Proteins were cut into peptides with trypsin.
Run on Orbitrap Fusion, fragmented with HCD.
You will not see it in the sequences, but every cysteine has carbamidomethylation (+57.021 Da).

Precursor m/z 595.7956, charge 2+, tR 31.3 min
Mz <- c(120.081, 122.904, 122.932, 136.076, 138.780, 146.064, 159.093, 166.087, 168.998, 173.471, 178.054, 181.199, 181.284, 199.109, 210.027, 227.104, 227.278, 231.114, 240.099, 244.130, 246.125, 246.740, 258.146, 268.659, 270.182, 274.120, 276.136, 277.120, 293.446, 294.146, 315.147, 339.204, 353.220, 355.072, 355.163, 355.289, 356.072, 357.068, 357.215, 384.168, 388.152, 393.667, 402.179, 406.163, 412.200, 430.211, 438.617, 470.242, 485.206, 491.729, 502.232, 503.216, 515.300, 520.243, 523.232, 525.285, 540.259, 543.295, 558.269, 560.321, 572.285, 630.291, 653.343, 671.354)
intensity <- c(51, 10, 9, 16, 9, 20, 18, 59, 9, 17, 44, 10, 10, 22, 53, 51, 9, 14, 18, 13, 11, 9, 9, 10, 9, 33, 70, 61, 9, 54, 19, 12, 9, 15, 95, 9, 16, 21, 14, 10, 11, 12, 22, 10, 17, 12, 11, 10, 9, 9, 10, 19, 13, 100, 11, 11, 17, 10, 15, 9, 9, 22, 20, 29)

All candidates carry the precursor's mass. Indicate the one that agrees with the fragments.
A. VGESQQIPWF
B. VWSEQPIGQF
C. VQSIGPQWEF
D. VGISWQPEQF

D, peptide VGISWQPEQF.

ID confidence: 99%
Assignments: 166.087 = y1; 294.146 = y2; 520.243 = y4; 270.182 = b3; 357.215 = b4; 543.295 = b5; 671.354 = b6; 276.136 = y2-H2O; 277.120 = y2-NH3; 406.163 = y3-NH3; 502.232 = y4-H2O; 503.216 = y4-NH3; 630.291 = y5-H2O; 339.204 = b4-H2O; 525.285 = b5-H2O; 653.343 = b6-H2O; 515.300 = a5; 258.146 = GIS internal; 355.163 = QPE internal; 384.168 = SWQ-H2O internal; 402.179 = SWQ internal; 412.200 = WQP internal; 120.081 = imm(F); 159.093 = imm(W)